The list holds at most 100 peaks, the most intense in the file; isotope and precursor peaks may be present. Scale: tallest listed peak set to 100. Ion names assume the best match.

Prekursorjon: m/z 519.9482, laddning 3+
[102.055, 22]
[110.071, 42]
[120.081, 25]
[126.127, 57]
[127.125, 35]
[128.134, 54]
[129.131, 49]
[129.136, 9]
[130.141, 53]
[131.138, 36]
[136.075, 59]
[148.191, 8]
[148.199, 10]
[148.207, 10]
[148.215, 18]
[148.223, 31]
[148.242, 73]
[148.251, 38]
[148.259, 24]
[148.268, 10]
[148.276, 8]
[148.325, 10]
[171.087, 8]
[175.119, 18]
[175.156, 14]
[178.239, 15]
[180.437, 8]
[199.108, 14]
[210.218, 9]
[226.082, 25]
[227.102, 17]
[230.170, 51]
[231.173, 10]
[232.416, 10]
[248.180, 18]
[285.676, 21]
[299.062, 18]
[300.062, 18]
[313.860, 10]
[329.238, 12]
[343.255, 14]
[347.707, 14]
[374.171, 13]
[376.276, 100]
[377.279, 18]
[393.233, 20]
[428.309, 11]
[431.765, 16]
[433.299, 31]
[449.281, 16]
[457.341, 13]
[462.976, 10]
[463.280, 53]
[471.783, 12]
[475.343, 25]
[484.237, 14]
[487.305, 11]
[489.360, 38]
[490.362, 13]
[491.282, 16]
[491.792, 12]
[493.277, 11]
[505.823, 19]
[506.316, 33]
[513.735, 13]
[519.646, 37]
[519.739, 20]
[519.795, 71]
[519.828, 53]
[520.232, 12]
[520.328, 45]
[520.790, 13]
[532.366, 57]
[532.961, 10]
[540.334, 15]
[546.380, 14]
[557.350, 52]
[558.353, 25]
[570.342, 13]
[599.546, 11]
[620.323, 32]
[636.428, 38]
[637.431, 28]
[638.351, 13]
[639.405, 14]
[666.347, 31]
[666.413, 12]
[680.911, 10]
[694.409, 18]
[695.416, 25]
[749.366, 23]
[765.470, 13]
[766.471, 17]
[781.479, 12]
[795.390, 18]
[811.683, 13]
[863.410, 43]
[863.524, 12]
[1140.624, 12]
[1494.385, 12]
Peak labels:
376.276	y1
475.343	y2
532.366	y3
491.282	b2
620.323	b3
749.366	b4
863.410	b5
102.055	Imm-E
120.081	Imm-F
136.075	Imm-Y
230.170	whole tag
126.127	reporter
127.125	reporter
128.134	reporter
129.131	reporter
129.136	reporter
130.141	reporter
131.138	reporter
231.173	whole tag isotope
377.279	y1 isotope
Candidate: [TMT6plex]-FNEENYGVK[TMT6plex] (confidence 99%)
Modifications: a TMT 6/10/11-plex tag on the N-terminus and a TMT 6/10/11-plex tag on K9
Monoisotopic mass: 1556.8241 Da
Backbone bonds with an ion: 7 of 8
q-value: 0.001
Protein: Sm domain-containing protein (ATXN2L, A0ABI7Z3K6)
Residues: 259-267
Protein's organism: Felis catus
Measured neutral mass: 1556.823 Da
Order not fixed by the main ion series: F1-N2

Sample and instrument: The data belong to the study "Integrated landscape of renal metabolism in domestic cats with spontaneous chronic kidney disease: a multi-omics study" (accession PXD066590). Origin (species): Felis catus. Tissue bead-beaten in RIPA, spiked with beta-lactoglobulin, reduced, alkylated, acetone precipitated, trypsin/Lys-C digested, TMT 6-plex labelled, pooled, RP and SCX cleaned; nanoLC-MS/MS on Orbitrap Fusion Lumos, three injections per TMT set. Sample conditions: material: kidney medulla. For digestion, trypsin was used. Analysis was carried out on Orbitrap Fusion Lumos.